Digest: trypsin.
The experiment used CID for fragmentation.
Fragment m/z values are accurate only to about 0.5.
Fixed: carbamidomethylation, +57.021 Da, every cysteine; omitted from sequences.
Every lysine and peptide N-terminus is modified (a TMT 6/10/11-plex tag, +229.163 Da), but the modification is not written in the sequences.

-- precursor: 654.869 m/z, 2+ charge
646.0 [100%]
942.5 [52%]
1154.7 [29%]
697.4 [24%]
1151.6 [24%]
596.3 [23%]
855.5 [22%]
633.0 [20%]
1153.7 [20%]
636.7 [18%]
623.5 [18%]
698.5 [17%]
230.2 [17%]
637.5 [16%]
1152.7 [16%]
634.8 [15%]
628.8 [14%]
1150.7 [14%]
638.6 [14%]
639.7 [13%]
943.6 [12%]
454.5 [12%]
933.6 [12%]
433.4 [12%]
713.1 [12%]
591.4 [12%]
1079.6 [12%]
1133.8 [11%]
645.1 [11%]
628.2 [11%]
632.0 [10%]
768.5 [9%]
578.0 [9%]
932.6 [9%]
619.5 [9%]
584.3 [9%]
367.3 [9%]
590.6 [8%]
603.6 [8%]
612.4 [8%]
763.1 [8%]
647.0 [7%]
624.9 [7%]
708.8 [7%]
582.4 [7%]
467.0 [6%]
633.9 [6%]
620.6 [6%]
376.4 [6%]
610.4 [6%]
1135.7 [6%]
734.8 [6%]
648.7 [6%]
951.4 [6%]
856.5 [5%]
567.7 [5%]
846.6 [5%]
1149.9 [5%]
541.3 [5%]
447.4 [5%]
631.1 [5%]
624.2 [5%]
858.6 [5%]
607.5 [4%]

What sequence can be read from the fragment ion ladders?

The precursor at m/z 654.869 with charge 2+ has a neutral mass of 1307.723 Da.

y-ion ladder, read starting at the C-terminus, from H2O plus a proton (19.018):
y1 376.4: +357.4 = K(+229.16)
y2 433.4: +57.0 = G
y3 596.3: +162.9 = Y
y4 697.4: +101.1 = T
y5 768.5: +71.1 = A
y6 855.5: +87.0 = S
y7 942.5: +87.0 = S
End of the y ladder to MH+: 366.2 = H with the terminal +229.16

b series (read from the N-terminus; start 1.007, a proton):
b1 367.3: +366.3 = H with the terminal +229.16
b2 454.5: +87.2 = S
b3 541.3: +86.8 = S
b4 612.4: +71.1 = A
b? 933.6: +321.2 = a gap (residues unknown)
Last b ion to MH+ minus water: 357.1 = K(+229.16)

It matches HSSATYGK, which is 1307.724 Da by calculation.

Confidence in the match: secure, 99%
Fragment annotation:
376.4: y1
433.4: y2
596.3: y3
697.4: y4
768.5: y5
855.5: y6
942.5: y7
367.3: b1
454.5: b2
541.3: b3
612.4: b4
933.6: b7
858.6: b6-H2O
646.0: p-H2O++
856.5: y6 M+1
943.6: y7 M+1